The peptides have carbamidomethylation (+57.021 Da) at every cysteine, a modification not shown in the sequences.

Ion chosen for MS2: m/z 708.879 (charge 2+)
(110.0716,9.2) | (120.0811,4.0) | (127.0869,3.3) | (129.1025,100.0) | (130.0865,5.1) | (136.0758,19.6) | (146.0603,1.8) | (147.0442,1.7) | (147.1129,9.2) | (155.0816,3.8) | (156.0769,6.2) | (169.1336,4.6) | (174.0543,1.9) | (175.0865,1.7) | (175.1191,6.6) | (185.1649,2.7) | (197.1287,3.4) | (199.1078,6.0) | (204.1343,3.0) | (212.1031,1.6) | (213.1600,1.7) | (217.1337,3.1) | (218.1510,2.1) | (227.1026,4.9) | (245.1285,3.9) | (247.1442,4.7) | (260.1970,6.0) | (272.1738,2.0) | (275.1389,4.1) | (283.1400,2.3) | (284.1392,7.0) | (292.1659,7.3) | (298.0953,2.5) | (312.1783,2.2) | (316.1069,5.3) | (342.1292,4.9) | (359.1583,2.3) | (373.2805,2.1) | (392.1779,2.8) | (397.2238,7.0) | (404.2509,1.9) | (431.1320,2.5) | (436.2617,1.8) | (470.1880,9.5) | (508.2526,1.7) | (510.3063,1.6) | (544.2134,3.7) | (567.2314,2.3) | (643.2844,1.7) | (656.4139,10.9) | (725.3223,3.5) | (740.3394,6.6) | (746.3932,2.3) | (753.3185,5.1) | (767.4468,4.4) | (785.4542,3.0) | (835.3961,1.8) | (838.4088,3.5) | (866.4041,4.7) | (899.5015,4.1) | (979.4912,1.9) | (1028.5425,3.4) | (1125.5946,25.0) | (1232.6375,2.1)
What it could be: {"YKPEDQPWILK": 0.99}
Formula: C68H101N15O18
Backbone bonds with an ion: 7 of 10
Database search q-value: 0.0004
Observed mass: 1415.743 Da
Residues whose order the peaks leave open: Y1-K2, D5-Q6, P7-W8
Marked peaks:
y_1-18 129.1025
y_1-17 130.0865
immonium Y 136.0758
y_1 147.1129
y_2 260.1970
b_2-17 275.1389
b_2 292.1659
PED internal 342.1292
y_3 373.2805
PWI internal 397.2238
PEDQ internal 470.1880
PWIL internal 510.3063
y_5 656.4139
PEDQPW internal 753.3185
y_6-17 767.4468
y_7 899.5015
y_8 1028.5425
y_9 1125.5946

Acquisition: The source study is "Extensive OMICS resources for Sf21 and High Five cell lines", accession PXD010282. Organisms in this study: Spodoptera frugiperda and Trichoplusia ni. Conditions of this sample: strain: Sf21; material: cells; extract: tryptic peptides, high pH reversed-phase prefractionated; method: MaxQuant Andromeda peak list, HCD FTMS. Digestion was done with trypsin. These are deconvoluted peaks, so an ion of higher charge, the precursor included, can appear at its 1+ m/z.